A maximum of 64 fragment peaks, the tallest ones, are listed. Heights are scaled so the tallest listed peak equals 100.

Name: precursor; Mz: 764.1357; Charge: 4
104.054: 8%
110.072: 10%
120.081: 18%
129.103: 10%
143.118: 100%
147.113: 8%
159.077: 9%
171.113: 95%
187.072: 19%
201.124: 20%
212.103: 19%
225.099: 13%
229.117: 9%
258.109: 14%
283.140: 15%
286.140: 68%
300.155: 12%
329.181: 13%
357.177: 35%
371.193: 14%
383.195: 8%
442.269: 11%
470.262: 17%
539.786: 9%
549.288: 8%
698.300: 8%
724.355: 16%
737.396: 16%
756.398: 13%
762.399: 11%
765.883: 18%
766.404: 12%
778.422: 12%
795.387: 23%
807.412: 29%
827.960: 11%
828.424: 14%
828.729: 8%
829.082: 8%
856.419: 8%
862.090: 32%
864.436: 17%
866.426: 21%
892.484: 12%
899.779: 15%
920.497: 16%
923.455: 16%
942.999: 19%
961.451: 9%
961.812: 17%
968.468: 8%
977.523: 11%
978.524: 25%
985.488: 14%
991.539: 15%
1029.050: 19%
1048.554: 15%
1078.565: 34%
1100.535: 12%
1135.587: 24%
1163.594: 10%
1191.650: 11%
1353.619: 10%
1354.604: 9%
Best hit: VADALTNAVAH(+57.02)VDDMPNALSALSDLHAHK
Confidence: 0.40
Competing matches: VADALTNAVAHVDDM(+57.02)PNALSALSDLHAHK (0.10); VADALTNAVAHVD(+57.02)DMPNALSALSDLHAHK (0.10); VADALTNAVAHVDD(+57.02)MPNALSALSDLHAHK (0.10)
Precursor neutral mass: 3052.514 Da
Annotated peaks under the best match: 104.054 imm(M), 110.072 imm(H), 129.103 y_1-H2O, 143.118 a_2, 147.113 y_1, 159.077 internal SA, 171.113 b_2, 187.072 internal AD, 201.124 internal LS, 212.103 internal PN, 229.117 internal DL, 258.109 internal ADA, 283.140 internal PNA, 286.140 b_3, 300.155 internal DAL, 329.181 a_4, 357.177 b_4, 371.193 internal ADAL, 442.269 a_5, 470.262 b_5, 539.786 y_10++, 737.396 y_14++, 807.412 y_7, 862.090 y_24+++, 899.779 y_25+++, 920.497 y_8, 961.812 y_27+++, 985.488 y_28+++, 991.539 y_9, 1078.565 y_10, 1191.650 y_11

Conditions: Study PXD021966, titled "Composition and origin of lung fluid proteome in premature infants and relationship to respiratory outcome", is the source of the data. Species: Homo sapiens. Conditions of this sample: material: tracheal aspirate; clinical group: intubated premature infant with lung injury. Proteins were subjected to digestion with trypsin. Instrument: Q Exactive; fragmentation: HCD.